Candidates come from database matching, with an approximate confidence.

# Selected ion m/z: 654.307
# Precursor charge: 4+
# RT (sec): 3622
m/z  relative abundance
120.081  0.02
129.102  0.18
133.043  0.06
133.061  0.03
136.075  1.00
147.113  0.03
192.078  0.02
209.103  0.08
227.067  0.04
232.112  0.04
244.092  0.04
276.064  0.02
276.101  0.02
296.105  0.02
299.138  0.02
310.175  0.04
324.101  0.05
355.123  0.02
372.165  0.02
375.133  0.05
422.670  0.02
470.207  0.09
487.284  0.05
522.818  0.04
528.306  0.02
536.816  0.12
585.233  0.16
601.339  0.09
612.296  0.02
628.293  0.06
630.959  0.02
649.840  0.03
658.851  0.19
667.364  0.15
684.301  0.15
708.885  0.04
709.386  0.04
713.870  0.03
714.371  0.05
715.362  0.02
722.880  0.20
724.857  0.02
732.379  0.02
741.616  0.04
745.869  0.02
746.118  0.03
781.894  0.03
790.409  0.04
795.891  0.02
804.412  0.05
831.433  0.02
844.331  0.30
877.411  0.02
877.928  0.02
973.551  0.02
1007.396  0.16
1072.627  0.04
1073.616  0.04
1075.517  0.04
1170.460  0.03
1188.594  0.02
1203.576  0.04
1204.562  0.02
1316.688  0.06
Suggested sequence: KLAGQRFTAVEDQYYC[Carbamidomethyl]VDC[Carbamidomethyl]YK (firm, 99%)
PTMs: carbamidomethylation on C16 and carbamidomethylation on C19
Molecular formula: C115H172N30O36S2
Monoisotopic mass: 2613.1992 Da
Intensity explained: 75%
Organism: Homo sapiens
Measured neutral mass: 2613.199 Da
Order not shown by the fragments: K1-A9
Peaks accounted for: y_1 at 147.113, y_2 at 310.175, y_3 at 470.207, y_4 at 585.233, y_5 at 684.301, y_6 at 844.331, y_6^2 at 422.670, y_7 at 1007.396, y_8 at 1170.460, b_9 at 973.551, b_9^2 at 487.284, b_10 at 1072.627, b_10^2 at 536.816, b_11^2 at 601.339, b_12 at 1316.688, b_12^2 at 658.851, b_13^2 at 722.880, b_14^2 at 804.412, y_1-H2O at 129.102, b_10-NH3^2 at 528.306, b_12-H2O^2 at 649.840, b_13-H2O^2 at 713.870, b_13-NH3^2 at 714.371, b_14-NH3^2 at 795.891, int(DQ) at 244.092, int(DC[Carbamidomethyl]) at 276.064, int(YC[Carbamidomethyl]-CO) at 296.105, int(YC[Carbamidomethyl]) at 324.101, int(C[Carbamidomethyl]VD) at 375.133, F immonium at 120.081, C(cam) immonium at 133.043, Y immonium at 136.075

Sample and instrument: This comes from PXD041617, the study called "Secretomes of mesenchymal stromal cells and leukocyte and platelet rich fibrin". This sample is of Homo sapiens origin. Recorded for this sample: material: L-PRF conditioned medium; extract: conditioned medium, 3 kDa ultrafiltration. The proteins had been digested by trypsin. Spectra were acquired by HCD fragmentation; the instrument was LTQ Orbitrap Elite.